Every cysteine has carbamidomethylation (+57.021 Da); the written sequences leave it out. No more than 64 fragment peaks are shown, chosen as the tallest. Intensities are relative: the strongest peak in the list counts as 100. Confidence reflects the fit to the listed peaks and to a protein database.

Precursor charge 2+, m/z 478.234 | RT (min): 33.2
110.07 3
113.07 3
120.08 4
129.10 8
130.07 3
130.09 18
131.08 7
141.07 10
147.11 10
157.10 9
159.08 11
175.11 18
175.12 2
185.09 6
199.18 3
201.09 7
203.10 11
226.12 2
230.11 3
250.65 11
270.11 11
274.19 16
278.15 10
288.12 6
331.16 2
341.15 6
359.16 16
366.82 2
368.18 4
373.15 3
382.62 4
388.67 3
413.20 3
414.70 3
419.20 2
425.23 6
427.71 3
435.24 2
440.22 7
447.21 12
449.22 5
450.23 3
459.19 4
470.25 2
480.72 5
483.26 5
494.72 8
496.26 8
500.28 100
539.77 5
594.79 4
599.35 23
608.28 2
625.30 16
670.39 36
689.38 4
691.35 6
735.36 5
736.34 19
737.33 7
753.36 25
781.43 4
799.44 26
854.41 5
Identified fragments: 120.08 [imm F] | 129.10 [y_1-H2O] | 130.09 [y_1-NH3] | 147.11 [y_1] | 175.11 [a_2] | 185.09 [b_2-H2O] | 203.10 [b_2] | 278.15 [y_2] | 331.16 [b_3] | 341.15 [internal TQE-H2O] | 359.16 [internal TQE] | 368.18 [y_6-H2O++] | 419.20 [y_7-NH3++] | 425.23 [y_3] | 427.71 [y_7++] | 496.26 [y_4] | 608.28 [y_5-NH3] | 625.30 [y_5] | 735.36 [y_6-H2O] | 736.34 [y_6-NH3] | 753.36 [y_6] | 854.41 [y_7]
Peptide: TTQEAFMK
Match confidence: secure, 99%
Lower-ranked matches: n/a
Calculated monoisotopic mass: 954.4481 Da
Share of listed intensity explained: 34%
Bond coverage: 7 of 7
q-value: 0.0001

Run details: Proteins were digested with trypsin. Mass spectrometer: Orbitrap Fusion Lumos. Fragmentation method: HCD.